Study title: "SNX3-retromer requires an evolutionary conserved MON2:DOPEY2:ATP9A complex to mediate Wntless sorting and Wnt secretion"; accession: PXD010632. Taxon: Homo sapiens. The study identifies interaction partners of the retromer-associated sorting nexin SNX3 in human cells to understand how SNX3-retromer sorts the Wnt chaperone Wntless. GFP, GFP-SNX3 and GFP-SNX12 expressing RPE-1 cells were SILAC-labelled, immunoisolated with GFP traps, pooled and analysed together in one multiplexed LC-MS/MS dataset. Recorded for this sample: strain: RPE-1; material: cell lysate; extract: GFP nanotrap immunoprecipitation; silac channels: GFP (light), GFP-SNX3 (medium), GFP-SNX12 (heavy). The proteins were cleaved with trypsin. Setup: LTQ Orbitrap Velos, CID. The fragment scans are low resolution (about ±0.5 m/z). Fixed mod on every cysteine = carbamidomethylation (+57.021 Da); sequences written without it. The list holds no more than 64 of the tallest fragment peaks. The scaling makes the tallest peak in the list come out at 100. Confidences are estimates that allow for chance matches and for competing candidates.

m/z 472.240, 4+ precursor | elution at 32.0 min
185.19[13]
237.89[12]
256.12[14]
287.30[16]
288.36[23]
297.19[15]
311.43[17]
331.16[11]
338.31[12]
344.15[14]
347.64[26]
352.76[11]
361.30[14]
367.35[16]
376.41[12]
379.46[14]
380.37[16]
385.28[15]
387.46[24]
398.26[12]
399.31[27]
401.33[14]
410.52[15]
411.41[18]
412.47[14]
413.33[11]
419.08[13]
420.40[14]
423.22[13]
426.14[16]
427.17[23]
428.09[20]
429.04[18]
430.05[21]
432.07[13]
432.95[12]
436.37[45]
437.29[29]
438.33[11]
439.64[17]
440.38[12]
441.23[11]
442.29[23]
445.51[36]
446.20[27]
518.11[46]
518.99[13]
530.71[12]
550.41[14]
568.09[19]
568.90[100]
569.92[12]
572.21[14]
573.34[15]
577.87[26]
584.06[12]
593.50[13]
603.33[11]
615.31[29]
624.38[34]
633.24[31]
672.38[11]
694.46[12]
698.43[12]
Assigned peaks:
185.19: y1
436.37: y3
518.11: y8^2+
568.90: y9^2+
573.34: y4
633.24: y10^2+
672.38: y5
Best match: K(+8)HEAFETDFTVHK(+8)DR(+10) - 0.99
Calculated monoisotopic mass: 1884.9329 Da
Backbone bonds with an ion: 7 of 14
Protein: Spectrin alpha chain, non-erythrocytic 1 (SPTAN1, Q13813)
Residues: 1911-1925
Protein's organism: Homo sapiens